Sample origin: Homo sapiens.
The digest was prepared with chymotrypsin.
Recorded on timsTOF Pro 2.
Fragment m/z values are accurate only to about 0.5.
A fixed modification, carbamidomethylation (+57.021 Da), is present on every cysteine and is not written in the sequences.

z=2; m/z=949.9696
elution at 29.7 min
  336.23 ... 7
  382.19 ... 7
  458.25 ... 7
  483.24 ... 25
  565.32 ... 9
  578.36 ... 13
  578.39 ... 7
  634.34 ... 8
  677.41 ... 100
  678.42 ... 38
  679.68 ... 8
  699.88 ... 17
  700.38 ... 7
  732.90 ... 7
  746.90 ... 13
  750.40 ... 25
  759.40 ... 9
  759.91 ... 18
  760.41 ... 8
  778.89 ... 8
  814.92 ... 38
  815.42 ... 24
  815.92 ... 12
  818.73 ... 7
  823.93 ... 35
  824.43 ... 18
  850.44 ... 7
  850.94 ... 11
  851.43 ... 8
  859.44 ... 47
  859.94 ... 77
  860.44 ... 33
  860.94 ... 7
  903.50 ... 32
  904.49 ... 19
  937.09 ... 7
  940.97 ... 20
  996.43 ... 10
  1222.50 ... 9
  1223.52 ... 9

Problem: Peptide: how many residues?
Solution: The peptide has 17 residues.

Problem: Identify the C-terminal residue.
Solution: Tyrosine, i.e. Y.

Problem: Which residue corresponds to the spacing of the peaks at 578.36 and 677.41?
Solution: gap=99.05; residue=valine (V); residue mass=99.07

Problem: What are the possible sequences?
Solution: {"IIDHVVPEPESSLTEAY": "99%"}

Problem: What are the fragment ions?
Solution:
| m/z | ion |
|---|---|
| 382.19 | y3 |
| 483.24 | y4 |
| 565.32 | b10²⁺ |
| 578.36 | b5 |
| 677.41 | b6 |
| 678.42 | b6 M+1 |
| 759.40 | b14²⁺ |
| 823.93 | b15²⁺ |
| 850.44 | b16-H2O²⁺ |
| 859.44 | b16²⁺ |
| 903.50 | b8 |
| 904.49 | b8 M+1 |
| 940.97 | prec-H2O²⁺ |
| 996.43 | y9 |
| 1222.50 | y11 |
| 1223.52 | y11 M+1 |

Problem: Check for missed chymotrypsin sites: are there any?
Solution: The sequence shows 1: after L13.

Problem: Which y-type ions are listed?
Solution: y3, y4, y9 and y11.